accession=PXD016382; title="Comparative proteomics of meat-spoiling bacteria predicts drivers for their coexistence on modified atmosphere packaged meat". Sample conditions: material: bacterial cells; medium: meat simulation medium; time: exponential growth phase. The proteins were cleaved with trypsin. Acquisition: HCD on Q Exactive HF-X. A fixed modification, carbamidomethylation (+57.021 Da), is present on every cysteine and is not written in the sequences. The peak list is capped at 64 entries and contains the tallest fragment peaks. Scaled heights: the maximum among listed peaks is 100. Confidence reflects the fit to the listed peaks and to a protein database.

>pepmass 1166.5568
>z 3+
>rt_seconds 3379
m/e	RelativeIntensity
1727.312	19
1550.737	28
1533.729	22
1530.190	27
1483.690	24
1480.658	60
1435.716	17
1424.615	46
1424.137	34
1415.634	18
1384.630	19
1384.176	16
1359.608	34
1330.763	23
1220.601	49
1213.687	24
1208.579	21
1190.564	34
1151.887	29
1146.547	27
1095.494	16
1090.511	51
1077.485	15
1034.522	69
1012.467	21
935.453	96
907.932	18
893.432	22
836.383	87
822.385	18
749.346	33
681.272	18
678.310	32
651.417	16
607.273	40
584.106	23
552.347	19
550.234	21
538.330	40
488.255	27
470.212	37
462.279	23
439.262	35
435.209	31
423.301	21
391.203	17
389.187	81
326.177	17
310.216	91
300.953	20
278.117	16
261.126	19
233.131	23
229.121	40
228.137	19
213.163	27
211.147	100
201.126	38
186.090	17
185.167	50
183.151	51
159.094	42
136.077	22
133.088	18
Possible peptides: {"VEPLVIESDQDENQSPFSVEKDWYLDCQK": "very likely"}
Formula: C153H229N37O55S
Calculated mass: 3496.5980 Da
Error: +14.4 ppm
Bond coverage: 12 of 28
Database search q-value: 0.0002
From protein: UDP-glucose 4-epimerase (RAK27_15495, A0AAW9JZH4)
Position in protein: 237-265
Taxon: Carnobacterium maltaromaticum
Observed mass: 3496.649 Da
Order not fixed by the main ion series: V1-E2, S8-S15, P16-S18, E20-D22, W23-L25, C27-K29
Assigned peaks: imm Y at 136.077, imm W at 159.094, a(2)+ at 201.126, b(2)+ at 229.121, internal PLV at 310.216, b(3)+ at 326.177, internal PLVI at 423.301, y(3)+ at 435.209, b(4)+ at 439.262, b(5)+ at 538.330, y(4)+ at 550.234, internal PLVIE at 552.347, b(6)+ at 651.417, y(14)++ at 907.932, y(7)+ at 1012.467, y(27)+++ at 1090.511, b(11)-NH3+ at 1208.579, y(22)++ at 1359.608, y(10)+ at 1384.630, y(23)-NH3++ at 1415.634, y(23)++ at 1424.137, y(24)++ at 1480.658, y(11)+ at 1483.690, y(25)++ at 1530.190